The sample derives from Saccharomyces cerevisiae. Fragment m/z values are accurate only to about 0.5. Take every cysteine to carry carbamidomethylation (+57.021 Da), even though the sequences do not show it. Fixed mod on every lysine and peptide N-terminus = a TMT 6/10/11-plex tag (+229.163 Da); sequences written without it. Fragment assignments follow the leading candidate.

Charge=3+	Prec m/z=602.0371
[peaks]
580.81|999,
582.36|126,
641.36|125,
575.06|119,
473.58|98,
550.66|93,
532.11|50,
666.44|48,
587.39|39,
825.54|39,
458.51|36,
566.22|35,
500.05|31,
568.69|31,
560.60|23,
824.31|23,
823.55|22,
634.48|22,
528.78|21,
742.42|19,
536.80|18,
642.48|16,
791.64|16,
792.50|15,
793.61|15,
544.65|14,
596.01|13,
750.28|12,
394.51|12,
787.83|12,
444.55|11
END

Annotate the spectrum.
473.58 y2 +PK
641.36 y4 +PA
587.39 b1 +K
458.51 b4++ +VTQ
532.11 b5++ +M[+15.9949]
582.36 b6++ +T
666.44 b8++ +PA
550.66 y8-H2O++
642.48 y4 iso1

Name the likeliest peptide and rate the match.
KVTQM[+15.9949]TPAPK, very high, 99%

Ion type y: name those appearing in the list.
y2 and y4.